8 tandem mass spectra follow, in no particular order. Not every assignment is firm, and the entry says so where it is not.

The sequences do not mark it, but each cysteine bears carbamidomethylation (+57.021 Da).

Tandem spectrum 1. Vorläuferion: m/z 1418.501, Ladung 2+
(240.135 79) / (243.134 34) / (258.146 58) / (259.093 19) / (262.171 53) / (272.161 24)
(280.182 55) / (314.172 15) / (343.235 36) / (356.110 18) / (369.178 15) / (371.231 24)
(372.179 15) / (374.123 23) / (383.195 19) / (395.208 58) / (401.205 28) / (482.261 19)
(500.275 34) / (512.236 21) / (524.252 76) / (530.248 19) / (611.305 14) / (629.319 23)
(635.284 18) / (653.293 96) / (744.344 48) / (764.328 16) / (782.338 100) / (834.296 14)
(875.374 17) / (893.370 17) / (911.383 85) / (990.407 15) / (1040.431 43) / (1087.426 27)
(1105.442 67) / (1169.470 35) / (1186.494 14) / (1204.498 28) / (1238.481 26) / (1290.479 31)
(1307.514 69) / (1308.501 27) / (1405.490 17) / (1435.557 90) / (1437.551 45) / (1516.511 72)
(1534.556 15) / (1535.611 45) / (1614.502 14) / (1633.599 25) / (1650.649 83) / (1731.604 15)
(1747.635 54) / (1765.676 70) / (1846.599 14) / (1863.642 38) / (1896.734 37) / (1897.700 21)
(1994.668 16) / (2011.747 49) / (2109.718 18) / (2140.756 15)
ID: VSALEEDMDDVES[Phospho]S[Phospho]EEEEEEDEK[Label:2H(4)] (0.99)
Ion assignments: 240.14 b(3)-H2O, 243.13 LE internal, 258.15 b(3), 259.09 EE internal, 262.17 y(2)-H2O, 272.16 SAL internal, 280.18 y(2), 314.17 ALE internal, 343.24 a(4), 356.11 EED-H2O internal, 371.23 b(4), 372.18 LEE internal, 374.12 EED internal, 395.21 y(3), 401.21 SALE internal, 482.26 b(5)-H2O, 500.28 b(5), 524.25 y(4), 611.31 b(6)-H2O, 629.32 b(6), 635.28 y(5)-H2O, 653.29 y(5), 744.34 b(7), 764.33 y(6)-H2O, 782.34 y(6), 875.37 b(8), 893.37 y(7)-H2O, 911.38 y(7), 990.41 b(9), 1040.43 y(8), 1087.43 b(10)-H2O, 1105.44 b(10), 1169.47 y(9), 1186.49 b(11)-H2O, 1204.50 b(11), 1238.48 y(10)-H3PO4, 1405.49 y(11)-H3PO4, 1614.50 y(12)-H2O, 1633.60 y(13)-H3PO4, 1846.60 y(14), 1863.64 y(15)-H3PO4, 2109.72 y(17)-H3PO4

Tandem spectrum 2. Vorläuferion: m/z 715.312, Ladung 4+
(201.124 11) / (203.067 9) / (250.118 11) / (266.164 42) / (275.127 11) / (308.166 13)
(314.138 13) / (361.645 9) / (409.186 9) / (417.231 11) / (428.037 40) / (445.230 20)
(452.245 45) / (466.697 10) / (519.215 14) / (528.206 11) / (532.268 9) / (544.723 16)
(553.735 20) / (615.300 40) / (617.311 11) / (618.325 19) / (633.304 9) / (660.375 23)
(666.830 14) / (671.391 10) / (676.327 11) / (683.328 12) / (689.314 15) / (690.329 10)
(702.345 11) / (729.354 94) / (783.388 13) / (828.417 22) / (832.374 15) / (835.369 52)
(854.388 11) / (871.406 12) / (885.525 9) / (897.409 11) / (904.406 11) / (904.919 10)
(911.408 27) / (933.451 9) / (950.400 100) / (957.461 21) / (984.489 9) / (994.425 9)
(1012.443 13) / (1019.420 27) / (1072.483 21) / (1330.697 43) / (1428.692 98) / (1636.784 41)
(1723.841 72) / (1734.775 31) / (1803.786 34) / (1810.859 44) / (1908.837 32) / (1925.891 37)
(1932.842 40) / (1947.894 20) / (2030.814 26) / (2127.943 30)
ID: IGHHSTSDDSSAYR[Label:13C(6)]S[Phospho]VDEVNYWDK[Label:2H(4)] (0.95)
Ion assignments: 203.07 SD internal, 266.16 y(2), 275.13 HH internal, 308.17 b(3), 409.19 b(8)-H2O^2, 445.23 b(4), 452.25 y(3), 466.70 b(9)-H2O^2, 519.22 b(10)^2, 532.27 b(5), 553.74 b(11)-H2O^2, 615.30 y(4), 633.30 b(6), 729.35 y(5), 783.39 y(12)-H3PO4^2, 828.42 y(6), 832.37 y(12)^2, 835.37 b(8), 911.41 y(14)^2, 950.40 b(9), 957.46 y(7), 1012.44 y(16)^2, 1019.42 b(10)-H2O, 1072.48 y(8), 1636.78 y(13)-H3PO4, 1723.84 y(14)-H3PO4, 1734.78 y(13), 1803.79 b(17)-H3PO4, 1810.86 y(15)-H3PO4, 1908.84 y(15), 1925.89 y(16)-H3PO4, 1932.84 b(18)-H3PO4, 2030.81 b(18), 2127.94 y(18)-H3PO4

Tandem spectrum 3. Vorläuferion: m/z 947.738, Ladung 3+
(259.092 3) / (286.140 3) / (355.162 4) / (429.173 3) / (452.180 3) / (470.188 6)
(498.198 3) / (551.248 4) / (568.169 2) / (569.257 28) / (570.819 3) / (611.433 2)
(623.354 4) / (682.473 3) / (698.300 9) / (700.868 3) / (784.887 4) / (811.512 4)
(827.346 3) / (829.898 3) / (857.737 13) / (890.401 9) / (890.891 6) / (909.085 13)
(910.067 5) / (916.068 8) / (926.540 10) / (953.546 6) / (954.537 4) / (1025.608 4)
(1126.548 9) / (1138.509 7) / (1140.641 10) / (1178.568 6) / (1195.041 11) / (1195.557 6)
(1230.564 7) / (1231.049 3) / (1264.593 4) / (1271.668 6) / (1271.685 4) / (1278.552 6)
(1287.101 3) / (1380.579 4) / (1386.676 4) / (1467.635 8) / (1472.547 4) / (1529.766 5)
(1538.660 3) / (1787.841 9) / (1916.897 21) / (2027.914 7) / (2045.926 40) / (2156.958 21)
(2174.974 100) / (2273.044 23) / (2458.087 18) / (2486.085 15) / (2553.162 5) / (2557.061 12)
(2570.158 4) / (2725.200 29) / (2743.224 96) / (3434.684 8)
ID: GDLS[Phospho]DVEEEEEEEMDVDEATGAVK[Label:2H(4)]K[Label:2H(4)] (0.99)
Ion assignments: 259.09 EE internal, 286.14 b(3), 355.16 b(4)-H3PO4, 470.19 b(5)-H3PO4, 568.17 b(5), 569.26 b(6)-H3PO4, 570.82 y(11)^2, 611.43 y(6), 682.47 y(7), 698.30 b(7)-H3PO4, 700.87 y(13)^2, 811.51 y(8), 827.35 b(8)-H3PO4, 829.90 y(15)^2, 926.54 y(9), 1025.61 y(10), 1140.64 y(11), 1195.04 y(21)^2, 1271.67 y(12), 1278.55 y(22)^2, 1472.55 b(13)-H3PO4, 1529.77 y(14), 1787.84 y(16), 1916.90 y(17), 2027.91 y(18)-H2O, 2045.93 y(18), 2156.96 y(19)-H2O, 2174.97 y(19), 2458.09 y(22)-H3PO4

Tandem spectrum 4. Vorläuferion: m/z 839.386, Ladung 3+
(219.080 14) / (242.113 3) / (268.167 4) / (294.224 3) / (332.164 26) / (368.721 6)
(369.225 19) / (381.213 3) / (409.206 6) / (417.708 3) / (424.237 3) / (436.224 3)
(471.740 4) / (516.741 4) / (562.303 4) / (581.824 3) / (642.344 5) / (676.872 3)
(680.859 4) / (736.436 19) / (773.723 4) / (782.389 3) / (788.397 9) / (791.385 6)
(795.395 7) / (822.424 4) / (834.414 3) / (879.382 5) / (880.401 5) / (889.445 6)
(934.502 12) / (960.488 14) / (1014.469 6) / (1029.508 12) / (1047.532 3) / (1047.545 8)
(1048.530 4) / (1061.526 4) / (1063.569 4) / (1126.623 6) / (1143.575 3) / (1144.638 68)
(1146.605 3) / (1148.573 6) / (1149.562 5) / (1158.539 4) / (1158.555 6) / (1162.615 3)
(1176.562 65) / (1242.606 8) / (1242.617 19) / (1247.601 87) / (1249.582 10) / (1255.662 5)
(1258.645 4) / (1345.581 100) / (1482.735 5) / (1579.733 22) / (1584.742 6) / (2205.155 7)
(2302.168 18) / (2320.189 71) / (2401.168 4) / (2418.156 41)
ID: DGLR[Label:13C(6)]NPETASEPLS[Phospho]EPES[Phospho]QR[Label:13C(6)]K[Label:2H(4)] (0.90)
Ion assignments: 368.72 y(6)-H3PO4^2, 417.71 y(6)^2, 436.22 b(8)-H2O^2, 471.74 b(9)-H2O^2, 516.74 y(8)-H3PO4^2, 562.30 b(5), 736.44 y(6)-H3PO4, 788.40 b(7), 834.41 y(6), 880.40 y(15)-H3PO4^2, 889.45 b(8), 960.49 b(9), 1029.51 b(10)-H2O, 1047.53 b(10), 1048.53 b(10) isotope, 1158.56 b(11)-H2O, 1176.56 b(11), 1242.62 y(10)-H3PO4, 1584.74 b(15)-H3PO4

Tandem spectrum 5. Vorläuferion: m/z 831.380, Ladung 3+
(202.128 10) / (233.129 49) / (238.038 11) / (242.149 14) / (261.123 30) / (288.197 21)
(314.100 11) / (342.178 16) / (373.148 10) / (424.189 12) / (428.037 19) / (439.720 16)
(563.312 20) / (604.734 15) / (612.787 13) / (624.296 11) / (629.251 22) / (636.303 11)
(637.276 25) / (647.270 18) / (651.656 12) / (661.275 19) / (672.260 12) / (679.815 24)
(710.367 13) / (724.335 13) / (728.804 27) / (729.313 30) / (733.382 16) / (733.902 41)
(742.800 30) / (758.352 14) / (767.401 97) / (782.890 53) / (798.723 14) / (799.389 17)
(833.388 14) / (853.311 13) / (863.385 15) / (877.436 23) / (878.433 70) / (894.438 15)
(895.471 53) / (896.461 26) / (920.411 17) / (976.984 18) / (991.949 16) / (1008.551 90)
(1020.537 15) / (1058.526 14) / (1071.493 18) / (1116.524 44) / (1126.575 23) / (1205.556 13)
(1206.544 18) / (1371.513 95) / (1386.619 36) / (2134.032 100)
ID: YPYSCR[Label:13C(6)]S[Phospho]QENILQGFSTSHK[Label:2H(4)] (0.75); YPYS[Phospho]CR[Label:13C(6)]SQENILQGFSTSHK[Label:2H(4)] (0.20)
Ion assignments, taking the likeliest candidate: 233.13 a(2), 242.15 LQ internal, 261.12 b(2), 288.20 y(2), 424.19 b(3), 439.72 y(8)-NH3^2, 563.31 y(5), 629.25 b(9)^2, 637.28 b(10)-H3PO4^2, 710.37 y(6), 742.80 b(11)^2, 767.40 y(7), 798.72 precursor-H3PO4^3, 833.39 b(6), 863.39 b(13)^2, 877.44 y(8)-H2O, 878.43 y(8)-NH3, 895.47 y(8), 1008.55 y(9), 1116.52 y(18)^2, 1371.51 b(10), 1386.62 b(11)-H3PO4, 2134.03 y(18)-H3PO4

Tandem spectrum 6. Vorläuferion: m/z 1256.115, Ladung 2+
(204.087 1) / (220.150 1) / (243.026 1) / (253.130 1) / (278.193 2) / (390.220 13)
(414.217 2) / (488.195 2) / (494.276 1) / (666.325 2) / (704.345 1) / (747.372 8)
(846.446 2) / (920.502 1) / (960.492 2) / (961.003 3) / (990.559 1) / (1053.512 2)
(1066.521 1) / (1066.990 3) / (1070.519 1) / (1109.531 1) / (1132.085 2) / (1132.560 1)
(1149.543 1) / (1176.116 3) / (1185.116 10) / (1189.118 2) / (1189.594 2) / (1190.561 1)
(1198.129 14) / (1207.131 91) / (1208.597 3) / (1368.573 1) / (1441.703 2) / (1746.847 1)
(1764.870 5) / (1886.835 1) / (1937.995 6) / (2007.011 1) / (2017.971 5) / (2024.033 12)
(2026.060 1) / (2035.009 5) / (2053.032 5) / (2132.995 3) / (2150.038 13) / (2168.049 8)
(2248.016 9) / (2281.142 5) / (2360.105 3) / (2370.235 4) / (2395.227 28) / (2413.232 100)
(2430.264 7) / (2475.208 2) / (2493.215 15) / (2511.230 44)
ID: R[Label:13C(6)]GTS[Phospho]PR[Label:13C(6)]PPEGGLGYSQLGDDDLK[Label:2H(4)] (0.85)
Ion assignments: 220.15 b(2), 390.22 b(4)-H3PO4, 488.20 b(4), 494.28 y(4), 666.33 y(6), 747.37 b(6), 960.49 b(19)-H3PO4^2, 1053.51 b(9)-NH3, 1066.99 b(20)^2, 1070.52 b(9), 1109.53 b(10)-H2O, 1207.13 precursor-H3PO4^2, 1441.70 y(14), 1746.85 y(17)-H2O, 1764.87 y(17), 2007.01 y(19)-NH3, 2017.97 b(19), 2024.03 y(19), 2035.01 b(20)-H3PO4, 2133.00 b(20), 2150.04 b(21)-H3PO4, 2248.02 b(21), 2511.23 precursor

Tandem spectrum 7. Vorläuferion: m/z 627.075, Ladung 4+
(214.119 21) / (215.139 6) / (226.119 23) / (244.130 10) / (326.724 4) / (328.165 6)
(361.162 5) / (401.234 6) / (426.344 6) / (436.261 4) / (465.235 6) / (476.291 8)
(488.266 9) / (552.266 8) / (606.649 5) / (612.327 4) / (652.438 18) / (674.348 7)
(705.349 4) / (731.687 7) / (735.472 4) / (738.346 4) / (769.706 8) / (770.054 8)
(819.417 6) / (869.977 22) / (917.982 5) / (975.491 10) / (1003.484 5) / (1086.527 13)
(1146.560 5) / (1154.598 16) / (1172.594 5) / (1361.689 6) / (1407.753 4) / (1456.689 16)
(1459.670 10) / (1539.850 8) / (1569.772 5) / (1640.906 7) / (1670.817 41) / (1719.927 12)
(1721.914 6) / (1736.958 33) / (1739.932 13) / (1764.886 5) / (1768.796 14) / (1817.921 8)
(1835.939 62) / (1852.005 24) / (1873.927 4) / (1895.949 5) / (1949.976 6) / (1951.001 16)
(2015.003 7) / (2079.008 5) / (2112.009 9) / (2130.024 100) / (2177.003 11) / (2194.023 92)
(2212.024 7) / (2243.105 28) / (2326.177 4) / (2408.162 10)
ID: GSVVNVNPTNTR[Label:13C(6)]PQSDT[Phospho]PEIR[Label:13C(6)]K[Label:2H(4)] (0.65); GSVVNVNPTNTR[Label:13C(6)]PQS[Phospho]DTPEIR[Label:13C(6)]K[Label:2H(4)] (0.20); GSVVNVNPTNT[Phospho]R[Label:13C(6)]PQSDTPEIR[Label:13C(6)]K[Label:2H(4)] (0.05)
Ion assignments, taking the likeliest candidate: 226.12 b(3)-H2O, 244.13 b(3), 326.72 y(5)^2, 426.34 y(3), 652.44 y(5), 735.47 y(6)-H3PO4, 819.42 y(13)^2, 975.49 y(16)^2, 1172.59 y(20)-NH3^2, 1539.85 y(13)-H3PO4, 1640.91 y(14)-H3PO4, 1817.92 y(15)-H2O, 1835.94 y(15), 1852.01 y(16)-H3PO4, 1949.98 y(16)

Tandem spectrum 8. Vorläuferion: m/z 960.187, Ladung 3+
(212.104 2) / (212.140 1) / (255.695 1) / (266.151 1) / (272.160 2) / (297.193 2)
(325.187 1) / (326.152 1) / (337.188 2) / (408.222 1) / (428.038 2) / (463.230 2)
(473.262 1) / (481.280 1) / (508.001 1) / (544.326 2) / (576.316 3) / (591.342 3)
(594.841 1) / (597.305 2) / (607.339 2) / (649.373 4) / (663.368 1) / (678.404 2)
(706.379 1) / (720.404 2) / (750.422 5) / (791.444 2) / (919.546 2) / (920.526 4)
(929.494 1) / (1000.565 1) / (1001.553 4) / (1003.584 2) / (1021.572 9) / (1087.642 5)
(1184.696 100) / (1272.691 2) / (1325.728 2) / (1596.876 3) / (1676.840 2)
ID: AVTPPMPLLTPAT[Phospho]PGGLPPAAAVAAAAATAK[Label:2H(4)] (0.90)
Ion assignments: 212.10 PGG internal, 266.15 PPA internal, 272.16 b(3), 325.19 PGGL internal, 326.15 PPM internal, 337.19 PPAA internal, 408.22 PPAAA internal, 481.28 PAAAVA internal, 544.33 y(13)^2, 597.31 b(6), 649.37 PPMPLL internal, 678.40 y(8), 919.55 y(11), 920.53 b(9), 929.49 y(21)^2, 1021.57 b(10), 1087.64 y(13), 1184.70 y(14), 1272.69 b(13)-H3PO4, 1596.88 b(17)-H3PO4, 1676.84 b(17)-H2O

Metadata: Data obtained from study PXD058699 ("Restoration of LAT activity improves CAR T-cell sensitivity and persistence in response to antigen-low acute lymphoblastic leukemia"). The sample analysed here came from Homo sapiens. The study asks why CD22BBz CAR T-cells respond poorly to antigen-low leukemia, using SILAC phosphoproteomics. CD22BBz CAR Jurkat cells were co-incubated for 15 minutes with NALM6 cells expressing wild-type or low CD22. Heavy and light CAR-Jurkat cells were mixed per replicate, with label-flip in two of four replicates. Protein cleavage by trypsin. The peptides were measured on Q Exactive HF-X. Fragment peaks have been charge-reduced to 1+ wherever their charge could be determined.